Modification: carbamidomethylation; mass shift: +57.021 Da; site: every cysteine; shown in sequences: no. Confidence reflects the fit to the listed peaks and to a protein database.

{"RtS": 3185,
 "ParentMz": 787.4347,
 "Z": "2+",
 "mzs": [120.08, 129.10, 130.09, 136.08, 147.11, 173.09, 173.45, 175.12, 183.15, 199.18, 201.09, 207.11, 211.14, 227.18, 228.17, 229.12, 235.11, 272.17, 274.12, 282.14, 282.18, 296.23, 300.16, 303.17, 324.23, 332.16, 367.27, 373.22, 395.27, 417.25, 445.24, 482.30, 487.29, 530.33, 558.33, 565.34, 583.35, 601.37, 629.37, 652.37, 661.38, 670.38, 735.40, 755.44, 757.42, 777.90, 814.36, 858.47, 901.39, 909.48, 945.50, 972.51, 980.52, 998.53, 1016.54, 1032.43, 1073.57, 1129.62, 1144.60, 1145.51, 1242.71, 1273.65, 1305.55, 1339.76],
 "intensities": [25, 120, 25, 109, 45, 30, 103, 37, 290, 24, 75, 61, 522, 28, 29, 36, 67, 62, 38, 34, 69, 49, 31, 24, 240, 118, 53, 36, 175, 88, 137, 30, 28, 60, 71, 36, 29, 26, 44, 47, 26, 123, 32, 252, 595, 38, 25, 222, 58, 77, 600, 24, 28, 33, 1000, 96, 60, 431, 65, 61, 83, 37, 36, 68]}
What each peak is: y1 +R = 175.12, y2 +P = 272.17, y3 +T = 373.22, y7 = 757.42, y8 +T = 858.47, y9 +S = 945.50, y10 +A = 1016.54, y11 +I = 1129.62, y12 +L = 1242.71, y13 +P = 1339.76, y13++ = 670.38, b2 +YA = 235.11, b3 +P = 332.16, b4 +L = 445.24, b5 +I = 558.33, b6 +A = 629.37, y10-H2O = 998.53, y13-H2O++ = 661.38, a2 = 207.11, a4 = 417.25, a5 = 530.33, a6 = 601.37, int PL-CO = 183.15, int LI-CO = 199.18, int PL = 211.14, int LI = 227.18, int APL = 282.18, int PLI = 324.23, int APLI = 395.27, int PLIAS = 482.30, int PLIAST = 583.35, Imm-Y = 136.08
Sequences that fit:
* YAPLIASTPSSLTPR (very high)
PTMs: none | Calculated mass: 1572.8512 Da | Mass error: +2.3 ppm | Intensity explained: 76% | Bonds covered: 10 of 14 | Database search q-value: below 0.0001 | Protein: Uncharacterized protein (SMUL_0331, A0AA86DX54) | Neutral mass: 1572.855 Da
Probably co-isolated: GVLCLMSDSTNSYK, charge 2, m/z 787.86; its peaks: y1 = 147.11, y7 = 814.36, y8 = 901.39, y9 = 1032.43, y10 = 1145.51, y11 = 1305.55

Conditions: Organisms in this study: Sulfurospirillum multivorans and Sulfurospirillum cavolei NBRC 109482. The sample was digested using trypsin. The mass spectrometer used was Orbitrap Fusion, with HCD as the fragmentation method.